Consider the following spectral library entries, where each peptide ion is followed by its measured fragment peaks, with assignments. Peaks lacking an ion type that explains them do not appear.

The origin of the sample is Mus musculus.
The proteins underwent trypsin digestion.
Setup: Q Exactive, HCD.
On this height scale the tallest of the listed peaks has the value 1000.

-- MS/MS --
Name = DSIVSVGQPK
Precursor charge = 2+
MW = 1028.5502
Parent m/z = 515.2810
72.0810=311 [immonium V]
84.0443=49 [immonium Q-NH3]
84.0810=127 [immonium K-NH3]
86.0966=1000 [immonium L/I]
88.0396=31 [a1]
101.0710=34 [immonium Q]
129.1022=206 [y1-H2O]
130.0862=50 [y1-NH3]
147.1129=91 [y1]
175.0708=28 [a2]
203.0662=37 [b2]
226.1561=30 [y2-H2O]
244.1653=203 [y2]
298.1397=133 [b3-H2O]
316.1503=70 [b3]
615.3484=131 [y6]
714.4197=110 [y7]
Estimated probability: 0.99

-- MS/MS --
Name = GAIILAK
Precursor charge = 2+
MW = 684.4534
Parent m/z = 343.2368
84.0810=134 [immonium K-NH3]
86.0966=1000 [immonium L/I]
101.0711=280 [a2]
129.0659=145 [b2]
129.1022=111 [y1-H2O]
130.0863=60 [y1-NH3]
147.1128=170 [y1]
157.1336=45 [int(AI-CO)]
185.1285=18 [int(AI)]
199.1805=120 [int(II-CO)]
200.1394=23 [y2-H2O]
201.1238=12 [y2-NH3]
218.1499=177 [y2]
227.1753=105 [int(II)]
242.1504=35 [b3]
279.2043=24 [y5²⁺]
298.2132=15 [int(AII)]
331.2342=146 [y3]
340.2582=18 [int(IIL)]
444.3182=140 [y4]
557.4028=73 [y5]
Estimated probability: 0.98

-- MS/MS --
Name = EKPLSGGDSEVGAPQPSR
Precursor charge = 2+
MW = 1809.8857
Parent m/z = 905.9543
175.1187=71 [y1]
183.1494=129 [int(PL-CO)]
211.1443=158 [int(PL)]
240.1337=311 [b2-H2O]
298.1763=68 [int(PLS)]
359.2057=282 [y3]
584.3183=331 [y5]
655.3598=131 [y6]
712.3736=280 [y7]
777.3810=1000 [y16²⁺]
841.4213=102 [y17²⁺]
896.9477=412 [prec-H2O²⁺]
897.4420=494 [prec-NH3²⁺]
1027.5179=217 [y10]
1227.5693=91 [b13]
1256.5815=206 [y13]
1343.6084=447 [y14]
1456.7008=111 [y15]
1553.7451=245 [y16]
Estimated probability: 0.99

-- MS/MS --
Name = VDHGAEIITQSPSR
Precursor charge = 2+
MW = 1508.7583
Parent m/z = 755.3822
110.0715=564 [immonium H]
129.0663=331 [int(GA)]
201.0873=160 [int(AE)]
240.0983=102 [int(GAE-H2O)]
258.1090=338 [int(GAE)]
342.1765=121 [y3-NH3]
352.1608=443 [b3]
359.2063=118 [y3]
400.1830=169 [int(QSPS)]
409.1850=230 [b4]
446.2397=179 [y4]
480.2196=293 [b5]
574.2893=126 [y5]
609.2619=252 [b6]
648.3378=1000 [y12²⁺]
675.3365=284 [y6]
705.8495=333 [y13²⁺]
722.3444=266 [b7]
746.3751=362 [prec-H2O²⁺]
788.4262=375 [y7]
901.5060=254 [y8]
1030.5531=421 [y9]
1101.5839=335 [y10]
1158.6185=812 [y11]
Estimated probability: 0.90

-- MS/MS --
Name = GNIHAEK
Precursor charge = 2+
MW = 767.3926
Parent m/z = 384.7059
84.0449=260 [immonium E-H2O]
84.0813=1000 [immonium K-NH3]
86.0969=802 [immonium L/I]
101.1076=83 [immonium K]
102.0555=116 [immonium E]
110.0717=584 [immonium H]
129.1026=791 [y1-H2O]
130.0867=403 [y1-NH3]
144.0774=83 [a2]
147.1131=694 [y1]
155.0463=137 [b2-NH3]
172.0721=445 [b2]
242.6296=83 [y4²⁺]
258.1467=69 [y2-H2O]
276.1554=61 [y2]
299.1721=80 [y5²⁺]
338.1448=54 [int(HAE)]
347.1944=187 [y3]
466.2429=130 [y4-H2O]
484.2543=318 [y4]
597.3364=65 [y5]
Estimated probability: 0.99